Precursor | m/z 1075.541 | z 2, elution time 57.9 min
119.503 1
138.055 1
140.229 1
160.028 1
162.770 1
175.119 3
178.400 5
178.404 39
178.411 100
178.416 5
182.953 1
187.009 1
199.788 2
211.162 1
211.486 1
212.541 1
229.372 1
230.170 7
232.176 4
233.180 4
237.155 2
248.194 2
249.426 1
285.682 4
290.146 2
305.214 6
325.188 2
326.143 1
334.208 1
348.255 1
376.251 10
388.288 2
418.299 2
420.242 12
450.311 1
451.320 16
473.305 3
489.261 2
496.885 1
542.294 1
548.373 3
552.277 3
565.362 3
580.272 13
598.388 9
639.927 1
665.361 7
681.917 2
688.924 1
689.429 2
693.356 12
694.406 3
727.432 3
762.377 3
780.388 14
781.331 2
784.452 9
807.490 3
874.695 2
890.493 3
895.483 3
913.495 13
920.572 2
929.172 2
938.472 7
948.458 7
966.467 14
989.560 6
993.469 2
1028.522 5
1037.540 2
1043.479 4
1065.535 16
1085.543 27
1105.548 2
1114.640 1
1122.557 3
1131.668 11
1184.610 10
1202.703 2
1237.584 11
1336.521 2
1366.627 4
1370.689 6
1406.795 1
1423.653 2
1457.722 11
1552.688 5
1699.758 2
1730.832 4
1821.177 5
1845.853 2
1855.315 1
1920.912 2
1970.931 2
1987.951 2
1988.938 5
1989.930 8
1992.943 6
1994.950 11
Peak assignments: 451.32 y1 +K[+304.2071] | 598.39 y2 +F | 727.43 y3 +E | 784.45 y4 +G | 913.50 y5 +E | 1028.52 y6 +D | 1085.54 y7 +G | 1184.61 y8 +V | 1370.69 y9 +W | 1457.72 y10 +S | 1730.83 y12 +C[+57.0215]I | 420.24 b1 +[+304.2071]-D | 580.27 b2 +C[+57.0215] | 693.36 b3 +I | 780.39 b4 +S | 966.47 b5 +W | 1065.54 b6 +V | 1122.56 b7 +G | 1237.58 b8 +D | 1366.63 b9 +E | 1423.65 b10 +G | 1552.69 b11 +E | 1699.76 b12 +F | 895.48 y5-18 | 762.38 b4-18 | 948.46 b5-18 | 552.28 a2 | 665.36 a3 | 938.47 a5 | 1037.54 a6 | 305.21 cleaved tag
Suggested sequence: [+304.2071]-DC[+57.0215]ISWVGDEGEFK[+304.2071], confident
PTMs: a TMTpro tag on the N-terminus, carbamidomethylation on C2 and a TMTpro tag on K13
Share of listed intensity explained: 45%
Bond coverage: 12 of 12
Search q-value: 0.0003
Protein match: GA-binding protein alpha chain (GABPA, Q06546)
Protein positions: 337-349
Stretches of unproven order: none

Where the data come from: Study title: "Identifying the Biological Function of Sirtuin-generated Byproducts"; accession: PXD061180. Biological source: Homo sapiens. Protein digestion was performed with trypsin. The peptide ions were fragmented by HCD; the mass spectrometer was Orbitrap Fusion Lumos.